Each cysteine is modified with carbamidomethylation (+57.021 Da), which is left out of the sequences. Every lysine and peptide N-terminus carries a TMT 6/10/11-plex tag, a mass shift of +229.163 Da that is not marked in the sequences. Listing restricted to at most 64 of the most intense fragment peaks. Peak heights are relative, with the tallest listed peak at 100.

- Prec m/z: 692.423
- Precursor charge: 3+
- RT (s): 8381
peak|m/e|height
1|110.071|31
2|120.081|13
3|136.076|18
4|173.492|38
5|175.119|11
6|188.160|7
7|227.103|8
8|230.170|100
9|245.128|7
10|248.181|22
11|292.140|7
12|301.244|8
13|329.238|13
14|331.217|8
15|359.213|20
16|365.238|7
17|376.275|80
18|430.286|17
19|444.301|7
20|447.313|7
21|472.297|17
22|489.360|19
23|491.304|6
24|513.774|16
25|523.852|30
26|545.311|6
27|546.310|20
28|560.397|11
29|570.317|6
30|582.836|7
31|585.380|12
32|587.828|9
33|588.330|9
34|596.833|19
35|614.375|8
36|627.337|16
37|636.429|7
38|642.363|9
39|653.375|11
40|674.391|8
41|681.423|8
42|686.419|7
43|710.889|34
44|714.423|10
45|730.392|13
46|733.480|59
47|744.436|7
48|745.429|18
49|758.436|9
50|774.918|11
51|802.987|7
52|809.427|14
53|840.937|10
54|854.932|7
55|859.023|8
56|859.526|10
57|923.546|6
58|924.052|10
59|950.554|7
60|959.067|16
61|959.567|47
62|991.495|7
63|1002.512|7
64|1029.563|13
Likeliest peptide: ELLESLDKEAIK - near certain
Formula: C85[13C]12H166N17[15N]3O28
Calculated mass: 2074.2494 Da
Cleavages seen: 8 of 11
Observed mass: 2074.247 Da
Stretches of unproven order: S5-D7, K8-E9
Peaks accounted for: 230.170: tag ion, 331.217: a1, 359.213: b1, 376.275: y1, 444.301: a2, 472.297: b2, 489.360: y2, 523.852: y5^2, 560.397: y3, 585.380: b3, 681.423: y8^2, 686.419: p-H2O^3, 714.423: b4, 758.436: b9^2, 859.023: y11^2, 859.526: y11^2+i, 1029.563: b7

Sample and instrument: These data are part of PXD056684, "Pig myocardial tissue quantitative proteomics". Taxon: Sus scrofa domesticus. The sample: strain: Large White; material: myocardial tissue. Proteins were subjected to digestion with trypsin. Fragment spectra were generated by HCD and measured on Orbitrap Fusion.